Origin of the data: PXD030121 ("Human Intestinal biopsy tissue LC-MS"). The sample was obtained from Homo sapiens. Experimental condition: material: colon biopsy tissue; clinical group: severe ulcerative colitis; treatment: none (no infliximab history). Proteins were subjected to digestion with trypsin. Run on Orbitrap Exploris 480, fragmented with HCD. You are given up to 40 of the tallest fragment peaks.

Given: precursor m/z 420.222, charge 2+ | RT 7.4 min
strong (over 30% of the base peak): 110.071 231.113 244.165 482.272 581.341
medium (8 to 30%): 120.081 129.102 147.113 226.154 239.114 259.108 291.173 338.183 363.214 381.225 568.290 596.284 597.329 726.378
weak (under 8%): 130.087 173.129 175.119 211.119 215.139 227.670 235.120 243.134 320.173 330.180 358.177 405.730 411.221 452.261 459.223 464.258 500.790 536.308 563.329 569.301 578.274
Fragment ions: y(1) +K 147.113, y(2) +P 244.165, y(3) +H 381.225, y(4) +T 482.272, y(5) +V 581.341, y(5)++ 291.173, b(2) +[Glu->pyro-Glu]-EF 259.108, b(3) +V 358.177, b(4) +T 459.223, b(5) +H 596.284, y(1)-H2O 129.102, y(1)-NH3 130.087, y(2)-H2O 226.154, y(3)-H2O 363.214, y(4)-H2O 464.258, y(5)-H2O 563.329, b(5)-H2O 578.274, a(2) 231.113, a(3) 330.180, a(5) 568.290, parent-H2O++ 411.221, internal TH-CO 211.119, internal HP 235.120, internal TH 239.114, internal VTH-H2O 320.173, internal VTH 338.183, immonium H 110.071, immonium F 120.081
First choice: [Glu->pyro-Glu]-EFVTHPK
Assignment confidence: 0.75
Runners-up: another sequence or form, probability 0.25